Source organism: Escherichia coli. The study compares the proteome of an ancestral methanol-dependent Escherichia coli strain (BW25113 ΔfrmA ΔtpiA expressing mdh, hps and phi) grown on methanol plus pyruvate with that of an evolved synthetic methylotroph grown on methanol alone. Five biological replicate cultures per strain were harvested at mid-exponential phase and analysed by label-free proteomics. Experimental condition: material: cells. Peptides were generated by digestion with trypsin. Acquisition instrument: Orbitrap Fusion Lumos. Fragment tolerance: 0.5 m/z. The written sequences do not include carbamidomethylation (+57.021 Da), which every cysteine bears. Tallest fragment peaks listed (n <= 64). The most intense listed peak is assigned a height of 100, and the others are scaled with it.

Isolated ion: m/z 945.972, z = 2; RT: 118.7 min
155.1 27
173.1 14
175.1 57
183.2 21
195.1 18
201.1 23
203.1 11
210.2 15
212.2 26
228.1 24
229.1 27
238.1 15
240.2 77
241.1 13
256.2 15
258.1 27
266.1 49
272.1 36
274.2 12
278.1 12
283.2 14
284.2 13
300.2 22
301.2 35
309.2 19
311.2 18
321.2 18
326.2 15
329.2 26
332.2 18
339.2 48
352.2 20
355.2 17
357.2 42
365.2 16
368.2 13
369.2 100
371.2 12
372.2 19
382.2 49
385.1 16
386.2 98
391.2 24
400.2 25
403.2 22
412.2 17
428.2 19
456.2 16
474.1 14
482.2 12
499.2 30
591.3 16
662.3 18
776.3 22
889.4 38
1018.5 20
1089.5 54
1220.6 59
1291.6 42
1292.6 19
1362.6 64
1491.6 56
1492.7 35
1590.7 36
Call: (carb)-EKVEAAMAELNYIPNR
Reliability: 80%
Measured neutral mass: 1889.929 Da
Ion assignments: 173.1: b_1, 175.1: y_1, 272.1: y_2-17, 283.2: b_2-18, 301.2: b_2, 368.2: y_3-18, 369.2: y_3-17, 372.2: a_3, 382.2: b_3-18, 386.2: y_3, 400.2: b_3, 482.2: y_4-17, 499.2: y_4, 662.3: y_5, 776.3: y_6, 889.4: y_7, 1018.5: y_8, 1089.5: y_9, 1220.6: y_10, 1291.6: y_11, 1292.6: y_11 iso1, 1362.6: y_12, 1491.6: y_13, 1492.7: y_13 iso1, 1590.7: y_14